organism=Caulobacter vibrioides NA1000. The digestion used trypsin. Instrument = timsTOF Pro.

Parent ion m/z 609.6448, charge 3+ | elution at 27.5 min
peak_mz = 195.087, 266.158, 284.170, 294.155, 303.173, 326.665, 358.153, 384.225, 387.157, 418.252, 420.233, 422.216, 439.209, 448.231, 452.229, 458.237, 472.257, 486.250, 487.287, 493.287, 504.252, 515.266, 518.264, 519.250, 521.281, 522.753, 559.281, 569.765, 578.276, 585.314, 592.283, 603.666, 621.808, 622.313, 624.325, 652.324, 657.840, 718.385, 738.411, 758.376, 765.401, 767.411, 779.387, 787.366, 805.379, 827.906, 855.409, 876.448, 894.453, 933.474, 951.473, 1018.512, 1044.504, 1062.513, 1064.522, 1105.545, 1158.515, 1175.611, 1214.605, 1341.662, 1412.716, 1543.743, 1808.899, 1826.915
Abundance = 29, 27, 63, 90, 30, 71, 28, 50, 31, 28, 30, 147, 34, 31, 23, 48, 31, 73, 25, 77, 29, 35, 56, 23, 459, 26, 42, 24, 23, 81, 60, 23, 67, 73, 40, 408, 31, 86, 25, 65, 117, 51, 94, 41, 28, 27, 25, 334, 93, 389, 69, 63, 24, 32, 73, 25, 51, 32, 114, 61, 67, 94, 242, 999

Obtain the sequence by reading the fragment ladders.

Given a precursor m/z of 609.6448 and a charge of 3+, the neutral mass equals 1825.913 Da.

Starting from water plus a proton (19.018), the y series reads from the C-terminus:
y2 284.170: +265.152 = maybe H + K; order not shown
y4 486.250: +202.080 = maybe A + M, or T + T; order not shown
y5 585.314: +99.064 = V
y7 779.387: +194.073 = maybe G + H; order not shown
y8 876.448: +97.061 = P
y9 933.474: +57.026 = G
y10 1062.513: +129.039 = E
y11 1175.611: +113.098 = L/I
From: last y ion; to: whole peptide (MH+); difference: 651.31 = an open gap

Take a proton (1.007) as the start and read the b series from the N-terminus:
b2 195.087: +194.080 = maybe G + H; order not shown
b3 294.155: +99.068 = V
b4 422.216: +128.061 = Q
b5 521.281: +99.065 = V
b6 652.324: +131.043 = M
b7 765.401: +113.077 = L/I
b8 894.453: +129.052 = E
b9 951.473: +57.020 = G
b11 1105.545: +154.072 = maybe G + P; order not shown
b13 1341.662: +236.117 = maybe H + V; order not shown
b14 1412.716: +71.054 = A
b15 1543.743: +131.027 = M
Gap between the last b ion and the whole peptide (MH+, less water): 265.17 = maybe H + K; order not shown

The complement of y 779.387 lies 57.00 from b 1105.545: G
The complement of y 585.314 lies 137.07 from b 1105.545: H

That gives <gap 194.080>VQVMLEGPGHVAM<gap 265.152>; these steps do not settle the rest. Read L as L or I.

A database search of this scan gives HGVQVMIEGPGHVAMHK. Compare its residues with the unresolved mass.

HG weighs 194.080, for the gap of 194.080.
HK weighs 265.154, for the gap of 265.152.
Whole peptide: calculated 1825.908 Da, measured 1825.913.

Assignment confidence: 99%
Fragment ions: 1826.915 (precursor), 521.281 (b5), 652.324 (b6), 933.474 (y9), 876.448 (y8), 422.216 (b4), 765.401 (b7), 779.387 (y7), 1543.743 (b15), 894.453 (b8), 294.155 (b3), 585.314 (y5), 493.287 (a5), 486.250 (y4), 622.313 (b12 2+ 13C), 326.665 (b6 2+), 951.473 (b9), 1412.716 (b14), 621.808 (b12 2+), 758.376 (y14-H2O 2+), 284.170 (y2), 1341.662 (b13), 384.225 (int. GVQV), 624.325 (a6), 439.209 (b8-NH3 2+), 1175.611 (y11), 1062.513 (y10), 472.257 (int. QVMI), 504.252 (b5-NH3), 195.087 (b2), 266.158 (a3), 522.753 (y10-H2O 2+), 1105.545 (b11), 1044.504 (y10-H2O)